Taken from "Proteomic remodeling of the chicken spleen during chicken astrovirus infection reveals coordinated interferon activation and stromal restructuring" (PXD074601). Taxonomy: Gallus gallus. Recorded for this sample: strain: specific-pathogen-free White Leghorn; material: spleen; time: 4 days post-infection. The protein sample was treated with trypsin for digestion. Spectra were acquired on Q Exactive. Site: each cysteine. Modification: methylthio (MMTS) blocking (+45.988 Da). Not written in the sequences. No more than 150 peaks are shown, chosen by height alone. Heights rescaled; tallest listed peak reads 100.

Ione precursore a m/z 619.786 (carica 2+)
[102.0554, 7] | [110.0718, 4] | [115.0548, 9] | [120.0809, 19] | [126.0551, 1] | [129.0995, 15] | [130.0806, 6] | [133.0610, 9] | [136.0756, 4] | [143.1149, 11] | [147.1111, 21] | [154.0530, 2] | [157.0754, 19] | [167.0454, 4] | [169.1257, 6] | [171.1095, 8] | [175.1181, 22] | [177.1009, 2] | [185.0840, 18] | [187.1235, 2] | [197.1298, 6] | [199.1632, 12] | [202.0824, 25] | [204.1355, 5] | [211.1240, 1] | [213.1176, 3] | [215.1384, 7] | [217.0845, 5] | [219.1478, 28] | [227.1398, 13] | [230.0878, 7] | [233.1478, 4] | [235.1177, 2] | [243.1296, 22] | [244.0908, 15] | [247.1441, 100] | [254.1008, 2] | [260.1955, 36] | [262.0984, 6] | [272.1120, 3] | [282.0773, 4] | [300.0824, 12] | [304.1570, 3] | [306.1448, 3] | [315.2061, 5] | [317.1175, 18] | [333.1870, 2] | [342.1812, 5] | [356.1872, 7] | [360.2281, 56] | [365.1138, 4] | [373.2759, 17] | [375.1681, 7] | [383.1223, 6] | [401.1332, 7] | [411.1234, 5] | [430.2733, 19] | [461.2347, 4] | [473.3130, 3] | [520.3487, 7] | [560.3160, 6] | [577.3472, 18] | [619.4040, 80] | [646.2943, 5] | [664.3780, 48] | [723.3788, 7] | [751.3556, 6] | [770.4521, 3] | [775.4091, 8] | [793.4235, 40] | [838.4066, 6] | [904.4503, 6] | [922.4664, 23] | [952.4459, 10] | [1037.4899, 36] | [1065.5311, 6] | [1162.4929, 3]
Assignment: SNDEESFALAR 99%
Bond coverage: 7 of 10; From protein: Cystathionine beta-synthase (CBS, A0A8V0Y6C9); Residues: 354-364; Protein's organism: Gallus gallus
Peak labels:
mz,ion
102.0554,immonium E
120.0809,immonium F
175.1181,y1+
202.0824,b2+
300.0824,b3-NH3+
306.1448,internal-SFA
430.2733,y4+
560.3160,y5-NH3+
577.3472,y5+
664.3780,y6+
775.4091,y7-H2O+
793.4235,y7+
904.4503,y8-H2O+
922.4664,y8+
1037.4899,y9+